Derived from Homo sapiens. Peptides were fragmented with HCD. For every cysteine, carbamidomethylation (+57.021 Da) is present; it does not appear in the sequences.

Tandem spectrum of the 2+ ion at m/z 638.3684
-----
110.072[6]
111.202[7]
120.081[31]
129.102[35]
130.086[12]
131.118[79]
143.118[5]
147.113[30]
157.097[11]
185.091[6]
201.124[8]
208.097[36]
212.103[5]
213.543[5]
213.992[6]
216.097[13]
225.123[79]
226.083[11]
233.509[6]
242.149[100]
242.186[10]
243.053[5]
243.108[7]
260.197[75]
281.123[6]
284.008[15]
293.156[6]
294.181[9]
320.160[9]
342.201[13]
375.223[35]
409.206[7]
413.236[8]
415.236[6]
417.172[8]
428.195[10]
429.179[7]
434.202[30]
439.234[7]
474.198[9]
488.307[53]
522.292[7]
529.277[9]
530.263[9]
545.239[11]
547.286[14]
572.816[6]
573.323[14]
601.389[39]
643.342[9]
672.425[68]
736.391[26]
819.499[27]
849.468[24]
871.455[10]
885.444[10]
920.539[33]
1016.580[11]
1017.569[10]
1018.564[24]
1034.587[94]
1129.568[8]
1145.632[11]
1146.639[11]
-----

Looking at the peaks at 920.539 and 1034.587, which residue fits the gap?
The spacing comes out at 114.048. That corresponds to asparagine (N), residue mass 114.043.

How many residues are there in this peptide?
Its length is 11 residues.

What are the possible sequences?
- IQNTFAILDLK, confident, 99%

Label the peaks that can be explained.
120.08 is imm F, 129.10 is y1-H2O, 130.09 is y1-NH3, 147.11 is y1, 216.10 is internal NT, 225.12 is b2-NH3, 242.15 is b2, 242.19 is y2-H2O, 243.11 is internal QN, 260.20 is y2, 320.16 is internal TFA, 342.20 is internal ILD, 375.22 is y3, 413.24 is internal AILD, 434.20 is internal NTFA, 439.23 is b4-H2O, 488.31 is y4, 572.82 is y10-H2O^2+, 601.39 is y5, 672.43 is y6, 819.50 is y7, 920.54 is y8, 1016.58 is y9-H2O, 1017.57 is y9-NH3, 1034.59 is y9

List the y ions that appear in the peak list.
y1, y2, y3, y4, y5, y6, y7, y8 and y9.

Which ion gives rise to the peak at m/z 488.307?
m/z 488.307, ion y4, the last 4 residues (LDLK), charge 1+.

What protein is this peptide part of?
Uncharacterized protein C8orf74 (C8orf74, Q6P047), residues 241 to 251.